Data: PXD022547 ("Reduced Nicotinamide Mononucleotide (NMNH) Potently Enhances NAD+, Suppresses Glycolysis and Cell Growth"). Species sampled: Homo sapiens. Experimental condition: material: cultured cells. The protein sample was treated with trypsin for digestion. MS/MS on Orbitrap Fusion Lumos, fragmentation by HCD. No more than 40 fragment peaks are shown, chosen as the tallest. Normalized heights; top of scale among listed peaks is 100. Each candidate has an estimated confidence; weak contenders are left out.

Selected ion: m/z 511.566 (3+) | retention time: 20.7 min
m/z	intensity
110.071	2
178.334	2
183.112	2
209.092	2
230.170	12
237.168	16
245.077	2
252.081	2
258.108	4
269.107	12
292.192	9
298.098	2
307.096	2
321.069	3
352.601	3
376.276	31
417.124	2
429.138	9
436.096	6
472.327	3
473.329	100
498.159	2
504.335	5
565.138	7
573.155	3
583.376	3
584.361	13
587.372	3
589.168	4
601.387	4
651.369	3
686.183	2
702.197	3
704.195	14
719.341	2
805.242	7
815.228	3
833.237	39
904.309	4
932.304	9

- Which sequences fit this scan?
  MHC[Carbamidomethyl]C[Carbamidomethyl]DEVQPK[TMT6plex]
Estimated confidence: 99%
Alternative assignments: -

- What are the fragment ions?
  110.071: immonium H; 230.170: intact tag; 237.168: y2²⁺; 245.077: int DE; 269.107: b2; 298.098: int HC[Carbamidomethyl]; 321.069: int C[Carbamidomethyl]C[Carbamidomethyl]; 352.601: b5²⁺; 376.276: y1; 417.124: b6²⁺; 429.138: b3; 436.096: int C[Carbamidomethyl]C[Carbamidomethyl]D; 473.329: y2; 565.138: int C[Carbamidomethyl]C[Carbamidomethyl]DE; 573.155: int HC[Carbamidomethyl]C[Carbamidomethyl]D; 583.376: y3-H2O; 584.361: y3-NH3; 589.168: b4; 601.387: y3; 686.183: b5-H2O; 704.195: b5; 805.242: a6; 815.228: b6-H2O; 833.237: b6; 904.309: a7; 932.304: b7

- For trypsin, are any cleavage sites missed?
  No.

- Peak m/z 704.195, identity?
  The signal at m/z 704.195 corresponds to b5, namely the first 5 residues (MHCCD), charge 1+.

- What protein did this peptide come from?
  DNA replication licensing factor MCM6 (MCM6, Q14566), residues 634 to 643.